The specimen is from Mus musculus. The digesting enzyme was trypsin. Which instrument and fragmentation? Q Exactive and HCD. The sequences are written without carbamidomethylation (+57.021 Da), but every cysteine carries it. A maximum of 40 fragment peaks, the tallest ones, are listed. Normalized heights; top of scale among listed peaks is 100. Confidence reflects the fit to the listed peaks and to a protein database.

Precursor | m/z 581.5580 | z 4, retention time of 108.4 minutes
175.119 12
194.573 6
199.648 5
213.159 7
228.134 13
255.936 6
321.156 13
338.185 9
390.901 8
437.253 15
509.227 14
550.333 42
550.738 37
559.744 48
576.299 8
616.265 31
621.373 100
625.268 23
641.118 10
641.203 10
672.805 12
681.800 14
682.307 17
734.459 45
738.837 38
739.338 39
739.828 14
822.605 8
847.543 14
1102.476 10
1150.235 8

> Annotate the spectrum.
m/z 175.12: y1
m/z 338.19: y2
m/z 437.25: y3
m/z 550.33: y4
m/z 621.37: y5
m/z 734.46: y6
m/z 847.54: y7
m/z 509.23: b10 2+
m/z 559.74: b11 2+
m/z 625.27: b12 2+
m/z 681.80: b13 2+
m/z 738.84: b14 2+
m/z 321.16: y2-NH3
m/z 550.74: b11-H2O 2+
m/z 616.27: b12-H2O 2+
m/z 672.81: b13-H2O 2+
m/z 213.16: internal-LV
m/z 228.13: internal-LN
m/z 682.31: b13 2+ isotope
m/z 739.34: b14 2+ isotope

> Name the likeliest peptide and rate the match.
TSGHDHPDVATMLNILALVYR (very strong, 99%)

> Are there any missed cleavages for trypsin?
None were missed.